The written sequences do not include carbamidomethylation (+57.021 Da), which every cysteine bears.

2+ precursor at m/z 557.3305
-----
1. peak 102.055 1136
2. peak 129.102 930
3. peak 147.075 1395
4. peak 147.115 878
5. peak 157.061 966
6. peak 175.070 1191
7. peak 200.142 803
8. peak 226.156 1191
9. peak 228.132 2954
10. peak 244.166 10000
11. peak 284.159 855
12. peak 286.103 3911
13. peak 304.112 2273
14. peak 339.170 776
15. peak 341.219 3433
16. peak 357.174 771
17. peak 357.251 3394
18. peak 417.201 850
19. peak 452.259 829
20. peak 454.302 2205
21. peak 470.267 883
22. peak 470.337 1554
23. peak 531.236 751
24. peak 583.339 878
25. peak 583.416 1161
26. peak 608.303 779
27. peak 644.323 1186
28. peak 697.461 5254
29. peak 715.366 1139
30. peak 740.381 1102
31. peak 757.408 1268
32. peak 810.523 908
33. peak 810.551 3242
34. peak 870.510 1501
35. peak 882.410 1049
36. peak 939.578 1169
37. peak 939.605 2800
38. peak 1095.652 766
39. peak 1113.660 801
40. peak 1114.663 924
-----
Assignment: SSEINILIPK (confident, 99%)
Modified residues: none; Chemical formula: C50H88N12O16; Matched intensity: 79%; Bonds covered: 8 of 9; Order not fixed by the main ion series: none
Identified fragments: 102.06 -> imm(E); 129.10 -> y1-H2O; 147.08 -> a2; 147.12 -> y1; 157.06 -> b2-H2O; 175.07 -> b2; 226.16 -> y2-H2O; 228.13 -> internal IN; 244.17 -> y2; 286.10 -> b3-H2O; 304.11 -> b3; 341.22 -> internal INI; 357.25 -> y3; 417.20 -> b4; 454.30 -> internal INIL; 470.34 -> y4; 531.24 -> b5; 583.42 -> y5; 644.32 -> b6; 697.46 -> y6; 740.38 -> b7-NH3; 757.41 -> b7; 810.55 -> y7; 870.51 -> b8; 939.58 -> y8

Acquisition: Origin (species): Schistosoma haematobium. Sample details: strain: Egyptian strain. Digest: trypsin. Recorded on TripleTOF 5600.